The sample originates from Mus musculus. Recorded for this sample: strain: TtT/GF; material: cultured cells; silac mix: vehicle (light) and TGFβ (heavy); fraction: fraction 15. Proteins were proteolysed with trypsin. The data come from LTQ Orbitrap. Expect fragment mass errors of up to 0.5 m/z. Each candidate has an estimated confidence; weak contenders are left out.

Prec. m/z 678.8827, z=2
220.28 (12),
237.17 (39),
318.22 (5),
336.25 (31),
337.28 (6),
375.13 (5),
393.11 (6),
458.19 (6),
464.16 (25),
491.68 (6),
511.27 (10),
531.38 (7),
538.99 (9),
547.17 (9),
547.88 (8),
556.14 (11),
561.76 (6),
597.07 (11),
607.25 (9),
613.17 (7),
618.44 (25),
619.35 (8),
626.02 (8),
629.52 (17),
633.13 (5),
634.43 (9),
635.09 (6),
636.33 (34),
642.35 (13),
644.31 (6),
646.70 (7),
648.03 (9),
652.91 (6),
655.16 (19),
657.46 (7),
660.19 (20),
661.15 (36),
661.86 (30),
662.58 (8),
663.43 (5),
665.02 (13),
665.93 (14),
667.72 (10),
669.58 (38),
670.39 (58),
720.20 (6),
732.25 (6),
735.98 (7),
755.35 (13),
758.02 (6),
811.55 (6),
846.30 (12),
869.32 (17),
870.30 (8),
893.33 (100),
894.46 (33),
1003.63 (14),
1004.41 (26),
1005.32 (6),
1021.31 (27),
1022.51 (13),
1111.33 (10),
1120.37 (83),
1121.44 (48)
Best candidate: VHVQPAVDTSGIK[+6.0201]
Assignment confidence: near certain
PTMs: a heavy SILAC label on K13
Explained intensity: 48%
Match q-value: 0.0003
Source protein: Filamin-C (Flnc, Q8VHX6)
Annotated peaks: [(237.17, "b2"), (318.22, "b3-H2O"), (336.25, "b3"), (393.11, "y4-NH3"), (464.16, "b4"), (511.27, "y5"), (629.52, "y12 2+"), (669.58, "parent-H2O 2+"), (846.30, "b8"), (893.33, "y9"), (894.46, "y9 isotope"), (1004.41, "y10-NH3"), (1005.32, "y10-NH3 isotope"), (1021.31, "y10"), (1022.51, "y10 isotope"), (1120.37, "y11"), (1121.44, "y11 isotope")]